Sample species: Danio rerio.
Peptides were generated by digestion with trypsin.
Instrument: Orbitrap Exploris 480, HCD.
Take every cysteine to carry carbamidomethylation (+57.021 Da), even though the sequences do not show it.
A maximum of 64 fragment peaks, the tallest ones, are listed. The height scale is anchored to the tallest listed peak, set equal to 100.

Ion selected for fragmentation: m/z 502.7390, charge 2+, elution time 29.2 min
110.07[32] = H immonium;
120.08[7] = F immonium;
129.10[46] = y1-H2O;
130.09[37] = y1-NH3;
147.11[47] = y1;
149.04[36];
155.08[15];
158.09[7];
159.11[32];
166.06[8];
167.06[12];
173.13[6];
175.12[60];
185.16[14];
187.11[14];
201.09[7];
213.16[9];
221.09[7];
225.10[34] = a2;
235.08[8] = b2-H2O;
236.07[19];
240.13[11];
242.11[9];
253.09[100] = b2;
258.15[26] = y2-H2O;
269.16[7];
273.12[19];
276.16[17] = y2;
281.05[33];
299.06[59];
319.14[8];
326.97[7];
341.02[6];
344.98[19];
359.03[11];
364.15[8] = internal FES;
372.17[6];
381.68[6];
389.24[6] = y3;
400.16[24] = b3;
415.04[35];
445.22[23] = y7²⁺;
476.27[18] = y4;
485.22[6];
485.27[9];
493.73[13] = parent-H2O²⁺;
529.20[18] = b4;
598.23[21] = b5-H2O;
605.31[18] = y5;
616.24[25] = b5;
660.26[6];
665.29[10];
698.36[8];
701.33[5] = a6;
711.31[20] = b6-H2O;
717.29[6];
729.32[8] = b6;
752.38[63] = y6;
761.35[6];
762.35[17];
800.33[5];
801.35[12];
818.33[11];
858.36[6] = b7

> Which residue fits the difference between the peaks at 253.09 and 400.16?
Spacing 147.07 -> phenylalanine (F), residue mass 147.07.

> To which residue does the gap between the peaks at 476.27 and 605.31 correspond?
The peaks are 129.04 apart, matching glutamate (E) with residue mass 129.04.

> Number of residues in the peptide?
Length: 8 residues.

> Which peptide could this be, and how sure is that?
DHFESLEK
Reliability: 99%

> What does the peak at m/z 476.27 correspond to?
m/z 476.27 corresponds to y4, i.e. the last 4 residues (SLEK), charge 1+.